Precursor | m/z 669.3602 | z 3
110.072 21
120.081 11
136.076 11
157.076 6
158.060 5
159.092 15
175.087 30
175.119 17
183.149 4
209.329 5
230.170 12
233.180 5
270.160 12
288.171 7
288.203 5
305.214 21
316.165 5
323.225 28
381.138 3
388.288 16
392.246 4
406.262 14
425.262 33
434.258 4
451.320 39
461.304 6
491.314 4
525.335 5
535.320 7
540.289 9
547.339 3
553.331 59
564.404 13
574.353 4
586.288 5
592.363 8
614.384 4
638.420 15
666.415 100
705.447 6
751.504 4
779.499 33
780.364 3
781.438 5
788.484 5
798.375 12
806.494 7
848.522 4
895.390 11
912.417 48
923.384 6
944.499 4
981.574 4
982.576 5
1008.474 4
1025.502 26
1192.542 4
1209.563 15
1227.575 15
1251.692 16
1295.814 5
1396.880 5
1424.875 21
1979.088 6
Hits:
- [+304.2071]-TFLIW[+15.9949]INEEDHIR | probable, 90%
Modified residues: a TMTpro tag on the N-terminus and oxidation on W5 | Calculated monoisotopic mass: 2005.0594 Da | Precursor mass error: -0.3 ppm | Share of listed intensity explained: 62% | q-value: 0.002 | Protein match: Creatine kinase S-type, mitochondrial (CKMT2, A0A9F2N2V7) | Position in protein: 258-270 | Organism: Python bivittatus | Precursor neutral mass: 2005.059 Da | Residues the ladder does not order: none
Fragment annotation: y1 (175.12), y2 (288.20), y3 (425.26), y4 (540.29), y6 (798.38), y7 (912.42), y8 (1025.50), y9 (1227.58), b1 (406.26), b2 (553.33), b3 (666.42), b4 (779.50), b5 (981.57), y6-H2O (780.36), y7-NH3 (895.39), y8-NH3 (1008.47), y9-H2O (1209.56), b2-H2O (535.32), a2 (525.34), a3 (638.42), a4 (751.50), internal IW[+15.9949]-CO (288.17), internal IW[+15.9949] (316.17), imm H (110.07), imm F (120.08), imm W (159.09), whole tag (305.21), b5 M+1 (982.58)

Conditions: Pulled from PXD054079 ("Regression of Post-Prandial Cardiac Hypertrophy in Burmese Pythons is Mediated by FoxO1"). Origin (species): Python bivittatus. Recorded for this sample: material: heart ventricle tissue; mixed: pooled feeding timepoints (TMT multiplex). Proteins were subjected to digestion with trypsin. MS used: Q Exactive HF-X. Where isotope peaks gave a fragment's charge, it was converted to its singly charged m/z.